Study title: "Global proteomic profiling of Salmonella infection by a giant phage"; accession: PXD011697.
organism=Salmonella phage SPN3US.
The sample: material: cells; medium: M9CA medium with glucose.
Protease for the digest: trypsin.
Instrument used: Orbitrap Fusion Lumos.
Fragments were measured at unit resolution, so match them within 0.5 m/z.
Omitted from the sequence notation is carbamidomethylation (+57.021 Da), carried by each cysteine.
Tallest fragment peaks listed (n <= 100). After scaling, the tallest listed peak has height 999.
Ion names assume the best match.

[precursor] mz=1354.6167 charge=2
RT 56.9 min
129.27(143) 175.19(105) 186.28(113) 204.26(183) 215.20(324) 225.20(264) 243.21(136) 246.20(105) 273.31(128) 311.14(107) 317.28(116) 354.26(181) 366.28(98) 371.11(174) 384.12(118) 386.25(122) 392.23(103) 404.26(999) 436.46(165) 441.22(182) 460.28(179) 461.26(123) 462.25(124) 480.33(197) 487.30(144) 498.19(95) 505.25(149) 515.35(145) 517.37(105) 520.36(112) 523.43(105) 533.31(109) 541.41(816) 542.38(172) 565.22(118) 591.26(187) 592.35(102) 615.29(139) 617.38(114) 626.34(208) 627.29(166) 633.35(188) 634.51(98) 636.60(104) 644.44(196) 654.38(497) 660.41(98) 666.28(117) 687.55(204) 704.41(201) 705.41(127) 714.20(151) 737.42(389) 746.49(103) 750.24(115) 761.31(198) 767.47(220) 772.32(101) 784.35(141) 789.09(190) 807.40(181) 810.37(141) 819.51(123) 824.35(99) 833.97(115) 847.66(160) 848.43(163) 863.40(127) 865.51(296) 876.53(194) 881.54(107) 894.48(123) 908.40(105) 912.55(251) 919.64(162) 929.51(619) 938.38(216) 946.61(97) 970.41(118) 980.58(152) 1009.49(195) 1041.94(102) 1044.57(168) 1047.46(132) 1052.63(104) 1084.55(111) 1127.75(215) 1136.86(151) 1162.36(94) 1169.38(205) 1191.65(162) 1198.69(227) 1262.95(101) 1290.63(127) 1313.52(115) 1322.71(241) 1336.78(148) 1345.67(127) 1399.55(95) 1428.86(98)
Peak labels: y2 (204.26), y3 (317.28), y4 (404.26), y5 (541.41), y6 (654.38), y8 (929.51), y9 (1044.57), y10 (1191.65), b2 (243.21), b6 (644.44), b7 (807.40), b8 (894.48), b9 (1009.49), y4-18 (386.25), y8-17 (912.55), b2-18 (225.20), b3-18 (354.26), b4-18 (441.22), b5-18 (498.19), b6-18 (626.34), a2 (215.20), parent-18^2+ (1345.67), y5 isotope (542.38)
Top hit: ELESGQYSDGDKHAFDQM(+15.99)LHSLGK
Probability correct: 0.99
Modifications: oxidation on M18
Monoisotopic mass: 2707.2184 Da
Mass error: +0.2 ppm
Intensity explained: 36%
Measured neutral mass: 2707.219 Da
Order not fixed by the main ion series: E1-L2, E3-Q6, G10-A14, Q17-M18, G23-K24